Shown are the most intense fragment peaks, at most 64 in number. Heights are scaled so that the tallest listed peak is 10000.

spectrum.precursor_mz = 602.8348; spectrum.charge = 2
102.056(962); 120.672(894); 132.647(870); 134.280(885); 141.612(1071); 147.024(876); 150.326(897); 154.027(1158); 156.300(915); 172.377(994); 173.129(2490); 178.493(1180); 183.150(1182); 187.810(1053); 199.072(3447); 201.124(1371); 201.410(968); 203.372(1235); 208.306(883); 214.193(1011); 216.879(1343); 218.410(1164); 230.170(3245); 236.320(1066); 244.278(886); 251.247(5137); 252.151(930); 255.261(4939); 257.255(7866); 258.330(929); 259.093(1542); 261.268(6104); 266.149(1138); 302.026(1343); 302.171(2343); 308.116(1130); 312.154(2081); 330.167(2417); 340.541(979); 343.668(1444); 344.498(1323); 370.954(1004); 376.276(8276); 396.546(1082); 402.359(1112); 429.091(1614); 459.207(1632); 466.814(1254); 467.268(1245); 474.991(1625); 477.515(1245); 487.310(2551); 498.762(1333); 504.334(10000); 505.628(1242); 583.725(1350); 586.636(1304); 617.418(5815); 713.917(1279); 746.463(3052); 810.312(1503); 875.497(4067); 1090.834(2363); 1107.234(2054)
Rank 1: [+42.0106]-SSIEELQK[+229.1629]
Probability correct: 0.99
Modified residues: acetylation on the N-terminus and a TMT 6/10/11-plex tag on K8
Formula: C49[13C]4H90N11[15N]O19
Precursor error: +0.1 ppm
Cleavages seen: 5 of 7
Taxon: Mytilus galloprovincialis
Measured neutral mass: 1203.655 Da
Peak annotations: 102.056 a1; 199.072 b2-H2O; 230.170 cleaved tag; 302.171 a3; 312.154 b3-H2O; 330.167 b3; 376.276 y1; 459.207 b4; 487.310 y2-NH3; 504.334 y2; 617.418 y3; 746.463 y4; 875.497 y5

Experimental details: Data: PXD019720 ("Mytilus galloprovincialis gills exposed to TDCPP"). Source organism: Mytilus galloprovincialis. Sample conditions: run type: fraction series; material: gills; mixed conditions: control, solvent control (acetone) and TDCPP 10 µg/L at 7 and 28 days; extract: high pH reversed-phase peptide fraction; fraction: fraction 1. The enzyme used for digestion was trypsin. Instrument | LTQ Orbitrap Elite.